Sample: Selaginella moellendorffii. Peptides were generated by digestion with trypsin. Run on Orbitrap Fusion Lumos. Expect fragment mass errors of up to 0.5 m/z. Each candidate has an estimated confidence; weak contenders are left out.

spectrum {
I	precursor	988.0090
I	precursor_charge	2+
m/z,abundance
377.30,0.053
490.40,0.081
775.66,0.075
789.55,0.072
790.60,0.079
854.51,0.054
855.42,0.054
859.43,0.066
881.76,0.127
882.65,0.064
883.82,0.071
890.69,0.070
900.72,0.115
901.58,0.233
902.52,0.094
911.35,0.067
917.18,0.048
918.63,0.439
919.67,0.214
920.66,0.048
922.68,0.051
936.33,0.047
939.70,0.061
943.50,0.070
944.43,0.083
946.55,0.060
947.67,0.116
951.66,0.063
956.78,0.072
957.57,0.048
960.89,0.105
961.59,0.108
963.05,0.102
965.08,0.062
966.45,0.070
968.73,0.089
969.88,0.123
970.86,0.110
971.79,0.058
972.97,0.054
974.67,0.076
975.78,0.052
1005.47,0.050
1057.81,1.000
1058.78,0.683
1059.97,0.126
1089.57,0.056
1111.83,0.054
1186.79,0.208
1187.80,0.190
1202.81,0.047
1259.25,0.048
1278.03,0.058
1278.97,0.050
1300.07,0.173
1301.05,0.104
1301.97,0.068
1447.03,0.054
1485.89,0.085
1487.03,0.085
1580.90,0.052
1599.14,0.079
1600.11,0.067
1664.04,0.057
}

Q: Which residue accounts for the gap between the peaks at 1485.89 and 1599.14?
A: Gap 113.25: leucine or isoleucine (L/I), residue mass 113.08.

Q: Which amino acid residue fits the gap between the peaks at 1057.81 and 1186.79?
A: Gap of 128.98 observed, consistent with residue mass 129.04 for glutamate (E).

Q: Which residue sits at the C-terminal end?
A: K (lysine).

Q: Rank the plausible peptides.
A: NVVDTM[+15.9949]LEPGQTAIIETK
Posterior probability: 99%

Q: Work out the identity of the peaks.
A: y3 = 377.30, y4 = 490.40, y7 = 775.66, b7 = 789.55, y16(2+) = 881.76, a8 = 890.69, b8-H2O = 900.72, b8-NH3 = 901.58, b8-NH3 isotope = 902.52, b8 = 918.63, b8 isotope = 919.67, y9 = 960.89, y10 = 1057.81, y10 isotope = 1058.78, y11 = 1186.79, y11 isotope = 1187.80, y12 = 1300.07, y12 isotope = 1301.05, y13 = 1447.03, b14 = 1485.89, b14 isotope = 1487.03, b15-H2O = 1580.90, b15 = 1599.14, b15 isotope = 1600.11